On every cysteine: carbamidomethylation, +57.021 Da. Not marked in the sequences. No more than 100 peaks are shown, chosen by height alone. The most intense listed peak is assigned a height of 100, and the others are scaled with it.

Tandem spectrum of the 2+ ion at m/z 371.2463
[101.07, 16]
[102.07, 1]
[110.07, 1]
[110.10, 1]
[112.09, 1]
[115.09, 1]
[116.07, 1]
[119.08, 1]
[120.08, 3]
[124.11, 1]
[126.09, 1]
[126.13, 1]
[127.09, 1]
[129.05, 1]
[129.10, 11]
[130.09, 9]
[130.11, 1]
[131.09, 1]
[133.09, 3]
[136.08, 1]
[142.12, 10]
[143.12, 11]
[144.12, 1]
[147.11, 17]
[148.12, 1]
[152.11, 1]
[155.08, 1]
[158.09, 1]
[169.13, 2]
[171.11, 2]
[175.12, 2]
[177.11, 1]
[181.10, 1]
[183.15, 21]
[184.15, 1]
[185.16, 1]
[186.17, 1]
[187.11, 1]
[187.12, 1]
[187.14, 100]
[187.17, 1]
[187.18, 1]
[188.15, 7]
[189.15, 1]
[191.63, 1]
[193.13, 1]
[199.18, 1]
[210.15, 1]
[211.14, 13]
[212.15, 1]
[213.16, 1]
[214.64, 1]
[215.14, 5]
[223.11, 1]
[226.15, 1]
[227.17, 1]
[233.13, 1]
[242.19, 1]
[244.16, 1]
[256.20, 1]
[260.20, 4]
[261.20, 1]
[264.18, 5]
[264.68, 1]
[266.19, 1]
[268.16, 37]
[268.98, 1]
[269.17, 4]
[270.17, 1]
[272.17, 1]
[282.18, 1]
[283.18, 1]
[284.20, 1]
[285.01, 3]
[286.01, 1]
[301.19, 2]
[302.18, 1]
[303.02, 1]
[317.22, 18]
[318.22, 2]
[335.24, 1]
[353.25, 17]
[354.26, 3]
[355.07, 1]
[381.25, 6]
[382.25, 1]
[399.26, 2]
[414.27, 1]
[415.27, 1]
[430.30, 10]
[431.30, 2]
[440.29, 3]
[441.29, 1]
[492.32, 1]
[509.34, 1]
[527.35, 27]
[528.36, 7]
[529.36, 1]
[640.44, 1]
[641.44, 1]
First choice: TIPLGIK [99%]
Modifications: none | Molecular formula: C35H64N8O9 | Calculated mass: 740.4796 Da | Explained intensity: 77% | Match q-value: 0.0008 | Protein match: BPI fold-containing family A member 1 (BPIFA1, Q9NP55) | Location: 132-138 | Taxon: Homo sapiens | Precursor neutral mass: 740.478 Da | Peptide ends: one end was not made by the enzyme | Order not shown by the fragments: none
Matched peaks: 147.11 is y1 | 260.20 is y2 | 317.22 is y3 | 430.30 is y4 | 527.35 is y5 | 264.18 is y5^2 | 640.44 is y6 | 215.14 is b2 | 129.10 is y1-H2O | 130.09 is y1-NH3 | 242.19 is y2-H2O | 187.14 is a2 | 284.20 is a3 | 143.12 is int. LG-CO | 171.11 is int. LG | 183.15 is int. IP-CO | 211.14 is int. IP | 268.16 is int. PLG | 381.25 is int. IPLG | 130.11 is y1-H2O M+1 | 131.09 is y1-NH3 M+1 | 144.12 is int. LG-CO M+1 | 148.12 is y1 M+1 | 184.15 is int. IP-CO M+1 | 188.15 is a2 M+1 | 189.15 is a2 M+2 | 212.15 is int. IP M+1 | 261.20 is y2 M+1 | 264.68 is y5^2 M+1 | 269.17 is int. PLG M+1 | 270.17 is int. PLG M+2 | 318.22 is y3 M+1 | 382.25 is int. IPLG M+1 | 431.30 is y4 M+1 | 528.36 is y5 M+1 | 529.36 is y5 M+2 | 641.44 is y6 M+1

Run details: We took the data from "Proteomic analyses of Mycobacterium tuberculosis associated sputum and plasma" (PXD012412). The study's record names Mycobacterium tuberculosis and Homo sapiens. Experimental condition: extract: FASP tryptic digest. The sample was digested using trypsin. Run on Q Exactive, fragmented with HCD.